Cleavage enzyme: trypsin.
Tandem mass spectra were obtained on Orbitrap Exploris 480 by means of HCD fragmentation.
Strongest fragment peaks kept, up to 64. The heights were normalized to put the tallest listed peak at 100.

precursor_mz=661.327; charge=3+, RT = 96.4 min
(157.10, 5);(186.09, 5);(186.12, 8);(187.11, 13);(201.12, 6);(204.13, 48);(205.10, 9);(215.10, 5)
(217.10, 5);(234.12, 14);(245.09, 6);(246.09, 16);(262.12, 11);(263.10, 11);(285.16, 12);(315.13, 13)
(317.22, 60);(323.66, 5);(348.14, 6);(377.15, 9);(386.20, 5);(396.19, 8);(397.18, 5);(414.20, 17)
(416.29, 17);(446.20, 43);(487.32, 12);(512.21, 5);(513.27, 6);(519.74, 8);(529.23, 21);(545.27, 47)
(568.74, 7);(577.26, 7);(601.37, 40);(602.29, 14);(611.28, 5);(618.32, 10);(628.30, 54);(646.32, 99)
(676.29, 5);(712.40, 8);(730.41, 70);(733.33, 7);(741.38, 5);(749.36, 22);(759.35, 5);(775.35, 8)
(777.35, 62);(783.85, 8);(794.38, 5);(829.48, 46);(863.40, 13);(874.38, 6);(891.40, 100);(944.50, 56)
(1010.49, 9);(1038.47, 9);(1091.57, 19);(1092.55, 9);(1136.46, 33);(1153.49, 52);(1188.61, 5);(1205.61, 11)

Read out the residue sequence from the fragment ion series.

A neutral mass of 1980.959 Da follows from the precursor at m/z 661.327 with charge 3+.

y series, read from the C-terminus, starting from water plus a proton (19.018):
y2 204.13: +185.11 = tentatively G + K, order unknown
y3 317.22: +113.09 = L/I
y4 416.29: +99.07 = V
y5 487.32: +71.03 = A
y6 601.37: +114.05 = N
y7 730.41: +129.04 = E
y8 829.48: +99.07 = V
y9 944.50: +115.02 = D
y10 1091.57: +147.07 = F
y11 1205.61: +114.04 = N
Going from the last y ion to the whole peptide (MH+): 776.36 = residues not identified by this step

b series, reading in from the N-terminus, initial value a proton (1.007):
b ion 446.20: +445.19 = residues not identified by this step
b ion 545.27: +99.07 = V
b ion 646.32: +101.05 = T
b ion 777.35: +131.03 = M
b ion 891.40: +114.05 = N
b ion 1038.47: +147.07 = F
b ion 1153.49: +115.02 = D

Sequence with mass gaps: [445.19 Da]VTMNFDVENAVL[185.11 Da]. L is written for L/I.

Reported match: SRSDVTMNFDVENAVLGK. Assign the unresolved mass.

- SRSD: calculated 445.192, observed 445.19
- GK: calculated 185.116, observed 185.11
Whole peptide: calculated 1980.957 Da, measured 1980.959.

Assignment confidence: 99%
Peak labels:
- 891.40: b8
- 646.32: b6
- 730.41: y7
- 777.35: b7
- 317.22: y3
- 944.50: y9
- 628.30: b6-H2O
- 1153.49: b10
- 204.13: y2
- 545.27: b5
- 829.48: y8
- 446.20: b4
- 601.37: y6
- 1136.46: b10-NH3
- 749.36: a7
- 1091.57: y10
- 414.20: internal VENA
- 416.29: y4
- 246.09: internal MN
- 234.12: internal NF-CO
- 187.11: y2-NH3
- 315.13: internal ENA
- 863.40: a8
- 285.16: internal NAV
- 487.32: y5
- 263.10: internal FD
- 262.12: internal NF
- 1205.61: y11
- 618.32: a6
- 377.15: internal NFD
- 1038.47: b9
- 519.74: b9++
- 712.40: y7-H2O
- 186.12: y2-H2O
- 783.85: b14++
- 568.74: b10-NH3++
- 577.26: b10++
- 874.38: b8-NH3
- 201.12: internal VT
- 186.09: internal NA
- 759.35: b7-H2O
- 323.66: b6++
- 215.10: internal DV